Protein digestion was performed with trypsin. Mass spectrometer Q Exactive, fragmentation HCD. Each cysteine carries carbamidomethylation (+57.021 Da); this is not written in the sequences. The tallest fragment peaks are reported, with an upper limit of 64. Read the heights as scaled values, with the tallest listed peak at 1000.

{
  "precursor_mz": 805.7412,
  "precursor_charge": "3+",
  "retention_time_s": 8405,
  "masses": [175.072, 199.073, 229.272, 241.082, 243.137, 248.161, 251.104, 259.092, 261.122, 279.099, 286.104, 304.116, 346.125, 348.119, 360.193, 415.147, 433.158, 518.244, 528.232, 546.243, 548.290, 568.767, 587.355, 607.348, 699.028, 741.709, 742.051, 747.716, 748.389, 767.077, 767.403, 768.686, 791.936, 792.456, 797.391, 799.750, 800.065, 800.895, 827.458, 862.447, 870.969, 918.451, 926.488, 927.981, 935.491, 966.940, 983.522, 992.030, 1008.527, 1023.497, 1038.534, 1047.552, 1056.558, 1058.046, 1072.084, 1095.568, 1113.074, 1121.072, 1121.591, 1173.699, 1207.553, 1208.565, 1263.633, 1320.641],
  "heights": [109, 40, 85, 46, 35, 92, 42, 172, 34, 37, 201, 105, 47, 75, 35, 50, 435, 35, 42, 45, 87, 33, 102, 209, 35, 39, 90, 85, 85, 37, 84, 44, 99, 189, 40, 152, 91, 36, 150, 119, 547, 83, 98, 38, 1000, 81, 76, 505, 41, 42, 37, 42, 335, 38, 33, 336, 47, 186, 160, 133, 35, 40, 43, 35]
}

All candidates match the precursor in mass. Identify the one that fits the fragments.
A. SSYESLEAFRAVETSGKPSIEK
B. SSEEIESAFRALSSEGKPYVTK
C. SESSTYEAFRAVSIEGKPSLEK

Choose B, SSEEIESAFRALSSEGKPYVTK.

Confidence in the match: 0.99
Explained peaks:
m/z 175.072: b2
m/z 241.082: internal EE-H2O
m/z 243.137: internal EI
m/z 248.161: y2
m/z 259.092: internal EE
m/z 261.122: internal PY
m/z 286.104: b3-H2O
m/z 304.116: b3
m/z 346.125: internal SEE
m/z 360.193: internal PYV
m/z 415.147: b4-H2O
m/z 433.158: b4
m/z 518.244: a5
m/z 528.232: b5-H2O
m/z 546.243: b5
m/z 548.290: y10 2+
m/z 568.767: b10 2+
m/z 607.348: y5
m/z 747.716: y20 3+
m/z 791.936: y14 2+
m/z 792.456: y7
m/z 799.750: prec-H2O 3+
m/z 800.065: prec-NH3 3+
m/z 827.458: y15 2+
m/z 862.447: y16-NH3 2+
m/z 870.969: y16 2+
m/z 926.488: y17-H2O 2+
m/z 935.491: y17 2+
m/z 983.522: y18-NH3 2+
m/z 992.030: y18 2+
m/z 1008.527: y9
m/z 1047.552: y19-H2O 2+
m/z 1056.558: y19 2+
m/z 1095.568: y10
m/z 1121.072: y20 2+
m/z 1207.553: b11
m/z 1208.565: b11 M+1
m/z 1320.641: b12